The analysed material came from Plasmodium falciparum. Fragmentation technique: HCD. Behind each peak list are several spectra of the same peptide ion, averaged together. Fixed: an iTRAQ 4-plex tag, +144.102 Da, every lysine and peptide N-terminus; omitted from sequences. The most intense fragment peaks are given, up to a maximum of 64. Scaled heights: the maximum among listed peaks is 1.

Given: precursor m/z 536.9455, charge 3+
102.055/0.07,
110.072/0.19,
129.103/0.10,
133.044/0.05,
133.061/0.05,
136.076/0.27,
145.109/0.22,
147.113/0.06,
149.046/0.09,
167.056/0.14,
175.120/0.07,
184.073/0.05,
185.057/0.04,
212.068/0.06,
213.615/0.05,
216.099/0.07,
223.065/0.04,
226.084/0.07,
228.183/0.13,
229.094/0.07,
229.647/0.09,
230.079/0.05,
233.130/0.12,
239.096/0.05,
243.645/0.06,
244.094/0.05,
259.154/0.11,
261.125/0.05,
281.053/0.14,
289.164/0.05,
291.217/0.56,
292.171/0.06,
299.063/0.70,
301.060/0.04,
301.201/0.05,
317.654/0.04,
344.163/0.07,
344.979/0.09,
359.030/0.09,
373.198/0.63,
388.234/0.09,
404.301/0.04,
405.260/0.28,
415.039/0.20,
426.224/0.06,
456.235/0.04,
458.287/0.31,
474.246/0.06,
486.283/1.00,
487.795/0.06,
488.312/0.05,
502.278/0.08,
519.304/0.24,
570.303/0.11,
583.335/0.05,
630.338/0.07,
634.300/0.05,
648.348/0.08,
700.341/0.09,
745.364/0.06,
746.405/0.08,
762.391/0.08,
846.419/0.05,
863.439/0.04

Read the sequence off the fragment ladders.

The precursor m/z of 536.9455 at charge 3+ translates to a neutral mass of 1607.815 Da.

From the C-terminus, the y series, with water plus one proton (19.018) as its origin:
y1 291.217: +272.199 = K(+144.10)
y2 405.260: +114.043 = N
y3 519.304: +114.044 = N
y4 648.348: +129.044 = E
y5 762.391: +114.043 = N
y6 863.439: +101.048 = T
What remains between the final y ion and the whole peptide (MH+)? 745.38 = a stretch that the mass alone does not identify

Start at 1.007 (a proton) and follow the b series from the N-terminus:
b1 259.154: +258.147 = N with the terminal +144.10
b2 373.198: +114.044 = N
b3 486.283: +113.085 = L/I
b4 583.335: +97.052 = P
b5 746.405: +163.070 = Y

The spectrum is assigned to NNIPYTNENNK, calculated mass 1607.815 Da. Telling L from I takes more than these masses.

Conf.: 0.99
Ions assigned: 486.283 is b3, 373.198 is b2, 291.217 is y1, 458.287 is a3, 405.260 is y2, 136.076 is imm Y, 519.304 is y3, 145.109 is tag ion, 233.130 is int PY-CO, 259.154 is b1, 388.234 is y2-NH3, 502.278 is y3-NH3, 746.405 is b5, 762.391 is y5, 648.348 is y4, 102.055 is imm E, 226.084 is int NE-H2O, 630.338 is y4-H2O, 216.099 is int TN, 229.094 is int NN, 745.364 is y5-NH3, 261.125 is int PY, 244.094 is int NE, 846.419 is y6-NH3, 583.335 is b4, 863.439 is y6